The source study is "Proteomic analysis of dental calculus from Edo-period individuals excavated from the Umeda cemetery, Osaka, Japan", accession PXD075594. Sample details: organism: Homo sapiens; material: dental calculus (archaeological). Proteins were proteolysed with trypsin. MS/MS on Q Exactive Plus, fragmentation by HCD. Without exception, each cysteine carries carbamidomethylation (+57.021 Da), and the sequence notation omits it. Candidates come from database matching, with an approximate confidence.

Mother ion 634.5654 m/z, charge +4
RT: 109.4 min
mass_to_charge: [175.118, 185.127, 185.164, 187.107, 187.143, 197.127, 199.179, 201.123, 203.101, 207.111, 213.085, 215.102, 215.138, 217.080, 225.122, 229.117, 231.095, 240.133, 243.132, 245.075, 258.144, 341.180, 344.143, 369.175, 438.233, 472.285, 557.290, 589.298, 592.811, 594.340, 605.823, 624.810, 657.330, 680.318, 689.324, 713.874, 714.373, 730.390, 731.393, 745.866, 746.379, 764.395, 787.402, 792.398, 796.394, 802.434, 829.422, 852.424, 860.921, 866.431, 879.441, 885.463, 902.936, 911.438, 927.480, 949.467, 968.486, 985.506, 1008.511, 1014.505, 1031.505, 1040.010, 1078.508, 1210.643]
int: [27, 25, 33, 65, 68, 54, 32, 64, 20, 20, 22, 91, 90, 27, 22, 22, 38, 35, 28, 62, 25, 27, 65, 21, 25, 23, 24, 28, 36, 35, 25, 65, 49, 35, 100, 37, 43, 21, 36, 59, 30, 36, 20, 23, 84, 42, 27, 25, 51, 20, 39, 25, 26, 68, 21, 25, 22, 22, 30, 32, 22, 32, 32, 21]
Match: VN(+0.98)Q(+0.98)IGSLTETLEAVEM(+15.99)AHRAGYK (prob. 95%)
Modified residues: deamidation on N2, deamidation on Q3 and oxidation on M16
Formula: C108H175N29O39S
Theoretical neutral mass: 2534.2323 Da
Mass error: +0.1 ppm
Share of listed intensity explained: 78%
Bonds covered: 16 of 22
Neutral mass: 2534.232 Da
Order not fixed by the main ion series: V1-N2, G5-L7, A20-K23
Fragment ions: 689.324 [y12++]; 215.102 [b2+]; 215.138 [int LT]; 796.394 [y14++]; 911.438 [y16++]; 187.143 [int LT-CO]; 344.143 [b3+]; 624.810 [y11++]; 187.107 [a2+]; 201.123 [int SL]; 245.075 [int N(+0.98)Q(+0.98)]; 745.866 [y13++]; 197.127 [int LT-H2O]; 860.921 [y15++]; 657.330 [y12-CH4SO++]; 714.373 [b7+]; 802.434 [y7+]; 879.441 [y16-CH4SO++]; 231.095 [int TE]; 713.874 [y13-CH4SO++]; 592.811 [y11-CH4SO++]; 764.395 [y14-CH4SO++]; 731.393 [y6+]; 680.318 [y12-H2O++]; 594.340 [y5+]; 240.133 [int IGS-H2O]; 1014.505 [y9-CH4SO+]; 1040.010 [y19++]; 1078.508 [y9+]; 243.132 [int Q(+0.98)I]; 589.298 [y10++]; 217.080 [int N(+0.98)Q(+0.98)-CO]; 902.936 [y16-NH3++]; 438.233 [y4+]; 949.467 [y8+]; 885.463 [y8-CH4SO+]; 258.144 [int IGS]; 557.290 [y10-CH4SO++]; 213.085 [int TE-H2O]; 1031.505 [y19-NH3++]; 229.117 [int VE]; 787.402 [y14-H2O++]; 203.101 [int TE-CO]